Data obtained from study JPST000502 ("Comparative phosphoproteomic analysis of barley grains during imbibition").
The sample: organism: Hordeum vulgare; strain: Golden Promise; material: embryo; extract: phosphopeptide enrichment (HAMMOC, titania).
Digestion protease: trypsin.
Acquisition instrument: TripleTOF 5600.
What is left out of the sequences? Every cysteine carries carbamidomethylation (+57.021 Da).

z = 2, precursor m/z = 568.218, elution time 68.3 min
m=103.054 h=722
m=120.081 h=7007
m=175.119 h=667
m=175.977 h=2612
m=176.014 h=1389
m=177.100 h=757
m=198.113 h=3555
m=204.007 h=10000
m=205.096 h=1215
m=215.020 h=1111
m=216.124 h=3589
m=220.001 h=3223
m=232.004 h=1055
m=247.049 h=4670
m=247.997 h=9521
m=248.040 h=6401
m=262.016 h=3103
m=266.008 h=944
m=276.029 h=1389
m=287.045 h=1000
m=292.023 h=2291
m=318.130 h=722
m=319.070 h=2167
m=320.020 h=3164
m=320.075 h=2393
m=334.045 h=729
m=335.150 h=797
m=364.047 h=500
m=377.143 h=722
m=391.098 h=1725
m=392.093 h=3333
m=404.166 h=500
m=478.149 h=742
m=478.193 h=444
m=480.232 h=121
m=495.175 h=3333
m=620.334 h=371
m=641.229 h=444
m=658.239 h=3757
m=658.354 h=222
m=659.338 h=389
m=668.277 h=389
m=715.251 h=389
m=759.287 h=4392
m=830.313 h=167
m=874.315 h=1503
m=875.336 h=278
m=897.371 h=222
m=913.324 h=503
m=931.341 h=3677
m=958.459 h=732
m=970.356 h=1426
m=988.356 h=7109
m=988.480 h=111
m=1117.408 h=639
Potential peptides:
#1 FGGDTYCCR [secure, 99%]
Modified residues: only the fixed ones | Molecular formula: C46H66N14O16S2 | Calculated mass: 1134.4223 Da | Bond coverage: 8 of 8 | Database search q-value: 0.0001 | Neutral mass: 1134.421 Da
Peak identities:
120.08: imm. F
175.12: y1
177.10: a2
205.10: b2
335.15: y2
377.14: b4
478.15: y3-NH3
478.19: b5
495.18: y3
658.24: y4
759.29: y5
874.32: y6
913.32: y7-H2O
931.34: y7
970.36: y8-H2O
988.36: y8